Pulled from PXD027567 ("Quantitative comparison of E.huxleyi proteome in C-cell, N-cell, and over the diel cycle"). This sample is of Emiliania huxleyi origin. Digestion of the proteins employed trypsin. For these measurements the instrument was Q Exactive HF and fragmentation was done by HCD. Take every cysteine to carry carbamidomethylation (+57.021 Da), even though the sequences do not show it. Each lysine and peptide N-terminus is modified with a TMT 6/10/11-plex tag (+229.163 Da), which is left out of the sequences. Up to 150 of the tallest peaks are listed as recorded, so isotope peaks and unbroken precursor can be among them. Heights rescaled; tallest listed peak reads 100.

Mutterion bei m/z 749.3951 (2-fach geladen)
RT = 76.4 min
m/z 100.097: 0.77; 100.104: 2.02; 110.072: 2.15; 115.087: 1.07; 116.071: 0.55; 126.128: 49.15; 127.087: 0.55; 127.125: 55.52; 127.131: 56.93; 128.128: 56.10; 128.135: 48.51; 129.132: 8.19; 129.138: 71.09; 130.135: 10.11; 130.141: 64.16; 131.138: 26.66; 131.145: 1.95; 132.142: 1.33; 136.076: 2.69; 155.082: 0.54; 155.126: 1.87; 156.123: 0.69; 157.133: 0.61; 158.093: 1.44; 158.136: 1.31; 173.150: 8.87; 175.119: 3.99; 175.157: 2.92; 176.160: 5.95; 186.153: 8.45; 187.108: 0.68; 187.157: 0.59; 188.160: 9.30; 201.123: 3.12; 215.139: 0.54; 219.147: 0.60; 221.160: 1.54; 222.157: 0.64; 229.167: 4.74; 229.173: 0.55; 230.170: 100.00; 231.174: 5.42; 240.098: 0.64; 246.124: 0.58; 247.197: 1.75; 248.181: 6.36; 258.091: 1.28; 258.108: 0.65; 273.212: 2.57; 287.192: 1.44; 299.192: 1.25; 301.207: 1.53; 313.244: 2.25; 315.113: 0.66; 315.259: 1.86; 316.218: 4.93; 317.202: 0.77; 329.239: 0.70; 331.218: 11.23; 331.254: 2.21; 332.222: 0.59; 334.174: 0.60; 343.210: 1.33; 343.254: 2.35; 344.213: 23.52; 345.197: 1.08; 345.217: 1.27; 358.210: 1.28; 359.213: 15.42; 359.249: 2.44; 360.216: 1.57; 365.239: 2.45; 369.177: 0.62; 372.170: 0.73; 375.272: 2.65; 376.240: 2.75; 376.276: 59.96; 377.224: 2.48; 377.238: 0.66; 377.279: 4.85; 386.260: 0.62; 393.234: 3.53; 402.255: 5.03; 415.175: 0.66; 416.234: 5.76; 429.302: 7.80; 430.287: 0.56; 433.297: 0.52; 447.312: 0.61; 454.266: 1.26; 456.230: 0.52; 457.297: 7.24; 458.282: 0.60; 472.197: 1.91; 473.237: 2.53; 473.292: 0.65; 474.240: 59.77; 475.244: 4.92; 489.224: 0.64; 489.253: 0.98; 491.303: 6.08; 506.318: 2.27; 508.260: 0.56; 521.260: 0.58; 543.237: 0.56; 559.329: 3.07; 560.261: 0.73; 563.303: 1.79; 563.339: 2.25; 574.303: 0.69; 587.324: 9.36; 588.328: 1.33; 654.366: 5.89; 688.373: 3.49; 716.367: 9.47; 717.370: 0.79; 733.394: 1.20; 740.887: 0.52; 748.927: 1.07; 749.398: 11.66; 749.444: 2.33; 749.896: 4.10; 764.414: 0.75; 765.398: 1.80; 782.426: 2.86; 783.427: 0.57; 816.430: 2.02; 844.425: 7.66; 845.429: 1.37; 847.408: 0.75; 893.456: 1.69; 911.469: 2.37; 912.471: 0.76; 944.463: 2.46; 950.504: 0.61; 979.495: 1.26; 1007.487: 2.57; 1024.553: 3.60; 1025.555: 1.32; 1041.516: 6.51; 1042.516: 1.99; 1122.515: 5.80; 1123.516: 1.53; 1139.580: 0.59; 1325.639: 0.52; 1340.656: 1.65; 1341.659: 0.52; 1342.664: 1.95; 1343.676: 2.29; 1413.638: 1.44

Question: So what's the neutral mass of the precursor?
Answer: 1496.776 Da. Working: subtract the proton mass 1.00728 from the m/z, then multiply by 2.

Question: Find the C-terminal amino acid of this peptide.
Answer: K, that is, lysine.

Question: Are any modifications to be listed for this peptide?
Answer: No reportable modification.

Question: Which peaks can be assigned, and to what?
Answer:
376.276: y1
491.303: y2
654.366: y3
782.426: y4
911.469: y5
1024.553: y6
1139.580: y7
359.213: b1
474.240: b2
587.324: b3
716.367: b4
844.425: b5
1007.487: b6
1122.515: b7
359.249: y1-NH3
473.292: y2-H2O
764.414: y4-H2O
765.398: y4-NH3
893.456: y5-H2O
331.218: a1
559.329: a3
688.373: a4
816.430: a5
979.495: a6
740.887: p-NH3²⁺
749.398: p²⁺
240.098: internal EQ-H2O
258.108: internal EQ
136.076: immonium Y
230.170: tag ion
126.128: tag reporter
127.125: tag reporter
127.131: tag reporter
128.128: tag reporter
128.135: tag reporter
129.132: tag reporter
129.138: tag reporter
130.135: tag reporter
130.141: tag reporter
131.138: tag reporter
131.145: tag reporter
132.142: tag reporter 13C
231.174: tag ion 13C
332.222: a1 13C
360.216: b1 13C
377.279: y1 13C
475.244: b2 13C
588.328: b3 13C
717.370: b4 13C
749.896: p²⁺ 13C
783.427: y4 13C
845.429: b5 13C
912.471: y5 13C
1025.555: y6 13C
1123.516: b7 13C

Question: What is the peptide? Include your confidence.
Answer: EDIEQYDK
Reliability: 99%

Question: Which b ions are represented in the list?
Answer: b1, b2, b3, b4, b5, b6 and b7.

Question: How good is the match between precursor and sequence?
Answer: Theoretical m/z = 749.3955, thus error = -0.5 ppm.

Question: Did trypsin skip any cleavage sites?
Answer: None present.